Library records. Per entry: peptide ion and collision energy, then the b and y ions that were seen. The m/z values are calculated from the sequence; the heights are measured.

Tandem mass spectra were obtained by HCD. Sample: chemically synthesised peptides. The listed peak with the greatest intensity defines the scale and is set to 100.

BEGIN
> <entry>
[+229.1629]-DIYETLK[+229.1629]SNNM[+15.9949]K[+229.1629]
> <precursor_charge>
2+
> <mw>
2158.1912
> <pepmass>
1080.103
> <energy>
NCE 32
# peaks
345.197: 100 = b1
376.276: 53 = y1
458.281: 75 = b2
523.311: 16 = y2
621.345: 56 = b3
637.354: 25 = y3
654.889: 12 = y7^2
661.392: 12 = b7^2
705.413: 38 = y8^2
750.387: 78 = b4
751.397: 41 = y4
761.930: 6 = b9^2
769.934: 16 = y9^2
818.951: 28 = b10^2
838.429: 59 = y5
851.435: 75 = b5
908.008: 97 = y11^2
964.519: 34 = b6
1195.687: 22 = y6
1321.777: 56 = b7
1408.809: 19 = b8
1409.819: 28 = y8
1522.852: 16 = b9
1538.861: 9 = y9
END

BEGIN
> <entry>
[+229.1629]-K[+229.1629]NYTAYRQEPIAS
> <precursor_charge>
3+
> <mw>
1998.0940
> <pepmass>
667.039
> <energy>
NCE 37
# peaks
106.050: 47 = y1
177.087: 63 = y2
294.218: 43 = b1^2
351.239: 63 = b2^2
387.224: 37 = y4
432.771: 50 = b3^2
483.295: 63 = b4^2
518.813: 100 = b5^2
587.428: 13 = b1
600.345: 80 = b6^2
678.395: 47 = b7^2
701.471: 7 = b2
742.425: 13 = b8^2
800.426: 10 = y7
806.946: 53 = b9^2
855.472: 40 = b10^2
912.014: 17 = b11^2
963.489: 10 = y8
1034.526: 20 = y9
1135.574: 20 = y10
1199.682: 7 = b6
1298.638: 10 = y11
1412.680: 10 = y12
END

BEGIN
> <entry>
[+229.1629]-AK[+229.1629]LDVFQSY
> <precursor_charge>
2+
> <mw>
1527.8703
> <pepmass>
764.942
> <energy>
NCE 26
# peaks
182.081: 4 = y1
269.113: 3 = y2
301.207: 2 = b1
397.172: 3 = y3
443.792: 58 = b4^2
493.326: 16 = b5^2
544.240: 1 = y4
566.860: 28 = b6^2
630.889: 100 = b7^2
643.309: 1 = y5
658.465: 3 = b2
674.405: 56 = b8^2
771.549: 3 = b3
886.576: 13 = b4
985.645: 11 = b5
1132.713: 15 = b6
1228.677: 2 = y8
1260.772: 5 = b7
END

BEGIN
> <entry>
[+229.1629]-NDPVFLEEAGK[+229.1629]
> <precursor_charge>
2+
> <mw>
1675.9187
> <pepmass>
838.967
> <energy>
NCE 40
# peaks
344.213: 27 = b1
376.276: 12 = y1
433.297: 20 = y2
459.240: 100 = b2
504.334: 18 = y3
556.293: 9 = b3
633.377: 12 = y4
655.361: 13 = b4
762.419: 8 = y5
802.430: 10 = b5
875.504: 7 = y6
915.514: 4 = b6
1022.572: 6 = y7
1044.556: 4 = b7
1121.640: 2 = y8
1173.599: 3 = b8
1218.693: 7 = y9
END

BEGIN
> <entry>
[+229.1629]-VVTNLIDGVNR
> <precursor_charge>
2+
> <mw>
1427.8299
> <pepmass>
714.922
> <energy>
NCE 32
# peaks
175.119: 14 = y1
329.239: 32 = b1
428.307: 18 = b2
445.252: 100 = y4
529.355: 9 = b3
643.398: 14 = b4
756.482: 23 = b5
869.566: 9 = b6
900.490: 5 = y8
984.593: 45 = b7
1001.537: 14 = y9
1041.614: 9 = b8
1100.606: 23 = y10
1140.683: 5 = b9
1254.725: 5 = b10
END

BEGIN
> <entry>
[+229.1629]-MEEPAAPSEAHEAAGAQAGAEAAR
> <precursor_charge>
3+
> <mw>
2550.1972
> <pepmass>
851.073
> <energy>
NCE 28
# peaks
574.294: 11 = y6
619.296: 22 = b3
645.331: 22 = y7
655.316: 33 = y14^2
690.327: 44 = b11^2
690.834: 33 = y15^2
754.848: 100 = b12^2
755.356: 56 = y16^2
773.390: 11 = y8
787.386: 22 = b5
790.367: 78 = b13^2
825.885: 67 = b14^2
847.398: 22 = y18^2
854.396: 22 = b15^2
858.423: 67 = b6
889.914: 11 = b16^2
901.449: 67 = y10
966.962: 22 = y21^2
972.486: 44 = y11
989.462: 11 = b18^2
1043.523: 67 = y12
1171.550: 11 = b9
1172.565: 44 = y13
1242.587: 33 = b10
1309.624: 11 = y14
END

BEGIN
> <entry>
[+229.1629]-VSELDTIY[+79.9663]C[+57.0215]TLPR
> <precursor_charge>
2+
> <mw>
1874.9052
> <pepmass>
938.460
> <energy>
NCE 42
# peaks
175.119: 55 = y1
272.172: 100 = y2
329.239: 76 = b1
385.256: 22 = y3
416.271: 51 = b2
445.186: 7 = y6^2
486.303: 13 = y4
545.313: 65 = b3
646.334: 9 = y5
658.397: 21 = b4
773.424: 67 = b5
874.472: 56 = b6
987.556: 21 = b7
1103.495: 20 = y8
1230.586: 7 = b8
1701.801: 6 = b12
END

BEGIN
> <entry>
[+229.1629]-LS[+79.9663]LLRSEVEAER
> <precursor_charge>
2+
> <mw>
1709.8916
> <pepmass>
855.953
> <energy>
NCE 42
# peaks
175.119: 100 = y1
304.162: 7 = y2
343.254: 27 = b1
375.199: 43 = y3
488.246: 1 = y8^2
504.241: 5 = y4
544.788: 2 = y9^2
601.330: 5 = y10^2
603.310: 17 = y5
668.857: 1 = b9^2
732.352: 5 = y6
819.384: 15 = y7
END